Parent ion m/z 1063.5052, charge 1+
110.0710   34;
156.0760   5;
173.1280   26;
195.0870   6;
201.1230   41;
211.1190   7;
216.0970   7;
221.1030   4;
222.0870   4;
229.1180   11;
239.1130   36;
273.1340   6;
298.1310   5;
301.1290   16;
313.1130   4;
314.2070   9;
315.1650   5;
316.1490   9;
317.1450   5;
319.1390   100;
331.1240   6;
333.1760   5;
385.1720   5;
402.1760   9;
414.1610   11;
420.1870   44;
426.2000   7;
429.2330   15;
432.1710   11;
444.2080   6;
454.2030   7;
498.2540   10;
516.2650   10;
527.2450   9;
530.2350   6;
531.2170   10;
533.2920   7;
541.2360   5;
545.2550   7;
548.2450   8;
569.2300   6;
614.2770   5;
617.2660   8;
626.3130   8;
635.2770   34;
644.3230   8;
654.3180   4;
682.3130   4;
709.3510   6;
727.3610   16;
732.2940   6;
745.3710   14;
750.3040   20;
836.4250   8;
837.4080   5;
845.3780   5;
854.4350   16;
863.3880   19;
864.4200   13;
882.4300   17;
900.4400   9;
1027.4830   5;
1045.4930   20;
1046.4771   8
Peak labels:
ion	m/z
y2+	319.1390
y3+	420.1870
y4+	548.2450
y5+	635.2770
y6+	750.3040
y7+	863.3880
b2+	201.1230
b3+	314.2070
b4+	429.2330
b5+	516.2650
b6+	644.3230
b7+	745.3710
b8+	882.4300
y2-H2O+	301.1290
y3-H2O+	402.1760
y4-H2O+	530.2350
y4-NH3+	531.2170
y5-H2O+	617.2660
y6-H2O+	732.2940
y7-H2O+	845.3780
b5-H2O+	498.2540
b6-H2O+	626.3130
b7-H2O+	727.3610
b8-H2O+	864.4200
a2+	173.1280
a8+	854.4350
parent-H2O+	1045.4930
parent-NH3+	1046.4771
int TH-CO	211.1190
int SQ	216.0970
int TH-H2O	221.1030
int ID	229.1180
int TH	239.1130
int DSQ-H2O	313.1130
int IDS	316.1490
int SQT	317.1450
int DSQ	331.1240
int DSQT	432.1710
int IDSQ	444.2080
int SQTH	454.2030
imm H	110.0710
Call: TVIDSQTHY
Probability: 99%
PTMs: none; Formula: C46H70N12O17; Error: -0.2 ppm; Backbone bonds with an ion: 7 of 8; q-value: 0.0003; Protein match: Transmembrane emp24 domain-containing protein 3 (TMED3, Q9Y3Q3); Position in protein: 153-161; Measured neutral mass: 1062.498 Da

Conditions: Experimental condition: organism: Homo sapiens infected with Mycobacterium bovis BCG; strain: THP-1; material: macrophage-like cells (PMA-differentiated); treatment: infection with BCG-GFP; extract: HLA class I-bound peptides (W6/32 immunoprecipitation); fraction: pooled odd HPLC fractions. The peptides under study were measured in the absence of a protease digestion step. Run on Orbitrap Fusion Lumos.